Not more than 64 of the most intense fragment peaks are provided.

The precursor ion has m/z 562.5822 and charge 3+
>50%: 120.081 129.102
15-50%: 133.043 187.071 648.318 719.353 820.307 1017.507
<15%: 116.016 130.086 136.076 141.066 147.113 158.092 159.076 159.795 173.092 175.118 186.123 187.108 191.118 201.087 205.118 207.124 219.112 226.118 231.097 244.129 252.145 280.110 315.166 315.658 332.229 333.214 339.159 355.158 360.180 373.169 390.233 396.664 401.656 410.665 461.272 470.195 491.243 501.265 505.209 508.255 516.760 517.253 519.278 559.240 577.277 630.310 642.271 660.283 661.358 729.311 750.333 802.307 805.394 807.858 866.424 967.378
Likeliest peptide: ADDKETC(+57.02)FAEEGK(+58.01)K
Posterior probability: 75%
Alternatives: none
Peaks accounted for:
| m/z | ion |
|---|---|
| 120.08 | F immonium |
| 129.10 | y1-H2O |
| 719.35 | y6 |
| 648.32 | y5 |
| 133.04 | C(cam) immonium |
| 820.31 | b7 |
| 187.07 | b2 |
| 244.13 | int. DK |
| 187.11 | y3-NH3++ |
| 630.31 | y5-H2O |
| 519.28 | y4 |
| 390.23 | y3 |
| 866.42 | y7 |
| 159.08 | a2 |
| 147.11 | y1 |
| 130.09 | y1-NH3 |
| 660.28 | b6 |
| 642.27 | b6-H2O |
| 501.27 | y4-H2O |
| 315.66 | y5-H2O++ |
| 201.09 | int. AE |
| 410.67 | b7++ |
| 355.16 | int. DKE-H2O |
| 401.66 | b7-H2O++ |
| 231.10 | int. ET |
| 191.12 | int. FA-CO |
| 333.21 | y2 |
| 559.24 | b5 |
| 505.21 | y8-NH3++ |
| 173.09 | int. AE-CO |
| 750.33 | y12++ |
| 802.31 | b7-H2O |
| 967.38 | b8 |
| 219.11 | int. FA |
| 360.18 | y6++ |
| 373.17 | int. DKE |
| 807.86 | y13++ |

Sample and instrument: The sample originates from Homo sapiens. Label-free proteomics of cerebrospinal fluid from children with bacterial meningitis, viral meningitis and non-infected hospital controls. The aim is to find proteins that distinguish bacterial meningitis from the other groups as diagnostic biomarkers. CSF 50 ul, RapigestSF denaturation, DTT reduction, IAM alkylation, overnight trypsin digestion, desalting; nanoLC (EASY-nLC 1000) Q Exactive Plus, 120 min gradient, DDA HCD. Recorded for this sample: material: cerebrospinal fluid. Protein cleavage by trypsin. Peaks come from MaxQuant's processed lists, in which most multiply charged fragments are given as 1+.